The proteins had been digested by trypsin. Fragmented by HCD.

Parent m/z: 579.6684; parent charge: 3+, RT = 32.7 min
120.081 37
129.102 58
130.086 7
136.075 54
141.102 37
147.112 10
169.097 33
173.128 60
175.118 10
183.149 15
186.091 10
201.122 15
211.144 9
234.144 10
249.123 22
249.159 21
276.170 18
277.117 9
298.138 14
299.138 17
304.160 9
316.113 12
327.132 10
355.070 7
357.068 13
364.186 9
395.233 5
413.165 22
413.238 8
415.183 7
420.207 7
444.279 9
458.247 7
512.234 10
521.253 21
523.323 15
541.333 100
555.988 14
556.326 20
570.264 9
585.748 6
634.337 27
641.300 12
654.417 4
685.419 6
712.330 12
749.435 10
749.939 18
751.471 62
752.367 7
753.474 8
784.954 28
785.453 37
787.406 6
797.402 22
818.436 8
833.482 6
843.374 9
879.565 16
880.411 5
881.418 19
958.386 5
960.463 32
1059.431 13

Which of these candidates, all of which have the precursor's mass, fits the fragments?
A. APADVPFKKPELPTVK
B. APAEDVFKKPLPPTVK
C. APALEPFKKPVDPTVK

B = APAEDVFKKPLPPTVK. How many b and y ions match? 6 for A, 10 for B and 6 for C.

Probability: 99%
Fragment matches: 147.112 is y(1)+, 444.279 is y(4)+, 541.333 is y(5)+, 654.417 is y(6)+, 751.471 is y(7)+, 879.565 is y(8)+, 749.435 is y(13)++, 784.954 is y(14)++, 833.482 is y(15)++, 555.988 is y(15)+++, 169.097 is b(2)+, 129.102 is y(1)-H2O+, 130.086 is y(1)-NH3+, 523.323 is y(5)-H2O+, 712.330 is b(7)-H2O+, 141.102 is a(2)+, 298.138 is internal PAE, 316.113 is internal AED, 413.165 is internal PAED, 415.183 is internal AEDV, 512.234 is internal PAEDV, 120.081 is imm F, 556.326 is y(15)+++ M+1, 785.453 is y(14)++ M+1